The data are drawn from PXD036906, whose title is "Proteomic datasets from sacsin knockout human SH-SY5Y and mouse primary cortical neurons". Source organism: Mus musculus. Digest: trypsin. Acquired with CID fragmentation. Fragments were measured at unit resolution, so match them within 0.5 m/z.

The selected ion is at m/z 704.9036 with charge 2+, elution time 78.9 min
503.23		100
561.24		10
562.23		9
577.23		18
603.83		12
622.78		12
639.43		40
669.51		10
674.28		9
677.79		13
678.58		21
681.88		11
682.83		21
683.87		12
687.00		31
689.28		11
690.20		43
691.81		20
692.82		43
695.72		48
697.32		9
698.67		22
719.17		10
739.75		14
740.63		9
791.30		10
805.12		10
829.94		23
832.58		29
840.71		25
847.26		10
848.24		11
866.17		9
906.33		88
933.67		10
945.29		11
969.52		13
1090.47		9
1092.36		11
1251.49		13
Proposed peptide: [+229.1629]-SFLLTDLASGR
Confidence: secure, 99%
Calculated mass: 1407.7925 Da | Matched intensity: 41% | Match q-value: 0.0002 | Protein: Leucine-rich repeat and fibronectin type-III domain-containing protein 3 (Lrfn3, Q8BLY3) | Neutral mass: 1407.793 Da
Peak identities: {"503.23": "y5", "577.23": "b3", "690.20": "b4", "695.72": "precursor-H2O^2+", "719.17": "y7", "791.30": "b5", "906.33": "b6", "945.29": "y9", "1090.47": "b8", "1092.36": "y10"}